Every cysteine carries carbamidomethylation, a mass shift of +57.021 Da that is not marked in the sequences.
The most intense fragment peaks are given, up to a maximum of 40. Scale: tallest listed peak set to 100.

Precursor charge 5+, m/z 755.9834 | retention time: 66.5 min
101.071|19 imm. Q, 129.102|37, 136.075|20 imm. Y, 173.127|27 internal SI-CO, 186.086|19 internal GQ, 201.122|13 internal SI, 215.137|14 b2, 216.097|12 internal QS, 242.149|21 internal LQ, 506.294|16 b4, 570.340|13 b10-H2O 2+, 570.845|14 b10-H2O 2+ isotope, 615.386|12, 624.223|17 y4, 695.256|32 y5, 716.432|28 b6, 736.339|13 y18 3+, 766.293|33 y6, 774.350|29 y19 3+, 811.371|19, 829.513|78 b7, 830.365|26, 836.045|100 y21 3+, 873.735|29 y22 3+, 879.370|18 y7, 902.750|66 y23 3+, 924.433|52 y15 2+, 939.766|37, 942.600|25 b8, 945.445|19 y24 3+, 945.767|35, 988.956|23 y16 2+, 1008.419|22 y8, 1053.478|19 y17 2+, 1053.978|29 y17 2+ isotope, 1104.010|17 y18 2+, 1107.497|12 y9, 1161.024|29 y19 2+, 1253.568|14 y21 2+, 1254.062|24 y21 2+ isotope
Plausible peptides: {"LTKYPLLLQSIGQNTEEPTEREKVELAAECCR": "99%"}
Modified residues: only the fixed ones
Elemental formula: C161H267N45O55S2
Backbone bonds with an ion: 19 of 31
Source protein: Rho guanine nucleotide exchange factor 1 (ARHGEF1, Q92888)
Neutral mass: 3774.881 Da

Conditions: The biological source of the sample is Homo sapiens. For digestion, trypsin was used. Method used for fragmentation: HCD.